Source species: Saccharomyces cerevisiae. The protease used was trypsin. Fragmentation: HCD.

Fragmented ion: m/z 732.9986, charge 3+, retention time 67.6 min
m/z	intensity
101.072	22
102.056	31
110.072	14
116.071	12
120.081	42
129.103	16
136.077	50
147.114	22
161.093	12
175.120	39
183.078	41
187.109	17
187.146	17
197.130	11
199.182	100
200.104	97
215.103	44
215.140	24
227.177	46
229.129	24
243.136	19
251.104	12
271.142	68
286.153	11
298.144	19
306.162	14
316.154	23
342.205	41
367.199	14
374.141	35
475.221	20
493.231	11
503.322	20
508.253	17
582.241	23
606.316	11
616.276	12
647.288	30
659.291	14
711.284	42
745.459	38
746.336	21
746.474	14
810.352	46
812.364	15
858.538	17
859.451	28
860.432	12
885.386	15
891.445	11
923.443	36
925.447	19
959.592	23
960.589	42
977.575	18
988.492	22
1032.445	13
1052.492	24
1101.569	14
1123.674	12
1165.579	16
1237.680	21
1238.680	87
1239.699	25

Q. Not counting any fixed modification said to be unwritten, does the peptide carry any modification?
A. Yes. To be listed: oxidation on M9 and oxidation on M15.

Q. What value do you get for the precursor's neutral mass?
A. A neutral mass of 2195.974 Da follows from (m/z − 1.00728) × 3.

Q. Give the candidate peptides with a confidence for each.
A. VDTIDDPEM[+15.9949]LELVEM[+15.9949]EMR
Assignment confidence: 0.95
Alternative assignments: VDTIDDPEM[+15.9949]LELVEMEM[+15.9949]R (0.05)

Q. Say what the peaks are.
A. 102.06 Imm-E; 175.12 y1; 187.11 a2; 215.10 b2; 298.14 b3-H2O; 306.16 y2; 316.15 b3; 374.14 int PEM[+15.9949]; 582.24 y4; 647.29 y5-CH4SO; 659.29 b6; 711.28 y5; 810.35 y6; 885.39 b8; 923.44 y7; 1032.45 b9; 1052.49 y8; 1101.57 y9-CH4SO; 1165.58 y9
Likely co-fragmented peptide: ILDYTIIEATAIK (2+), giving 147.11 y1; 227.18 b2; 342.21 b3; 503.32 y5; 606.32 b5; 858.54 y8; 1237.68 y11